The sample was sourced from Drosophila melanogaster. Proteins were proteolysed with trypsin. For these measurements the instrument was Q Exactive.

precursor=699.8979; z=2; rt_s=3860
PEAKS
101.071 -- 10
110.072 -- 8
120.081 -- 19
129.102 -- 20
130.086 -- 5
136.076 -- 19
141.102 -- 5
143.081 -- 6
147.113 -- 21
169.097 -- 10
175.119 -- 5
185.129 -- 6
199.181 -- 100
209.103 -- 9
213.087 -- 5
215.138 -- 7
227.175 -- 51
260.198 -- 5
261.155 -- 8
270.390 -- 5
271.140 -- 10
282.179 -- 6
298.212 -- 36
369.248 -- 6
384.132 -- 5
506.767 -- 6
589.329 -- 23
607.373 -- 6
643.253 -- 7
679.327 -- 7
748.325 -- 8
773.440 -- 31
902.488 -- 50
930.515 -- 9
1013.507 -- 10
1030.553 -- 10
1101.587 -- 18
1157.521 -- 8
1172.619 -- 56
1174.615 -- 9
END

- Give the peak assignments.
  immonium Q at 101.071 | y1-18 at 129.102 | y1-17 at 130.086 | int. AA at 143.081 | y1 at 147.113 | int. IA at 185.129 | a2 at 199.181 | int. TL at 215.138 | b2 at 227.175 | y2 at 261.155 | int. AAQ at 271.140 | b3 at 298.212 | b4 at 369.248 | y9-18(2+) at 506.767 | y5 at 589.329 | y7 at 773.440 | y8 at 902.488 | y9 at 1030.553 | y10 at 1101.587 | y11 at 1172.619

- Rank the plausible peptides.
  LIAAQEALNTLNK (confidence 0.99)

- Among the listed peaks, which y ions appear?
  y1, y2, y5, y7, y8, y9, y10 and y11.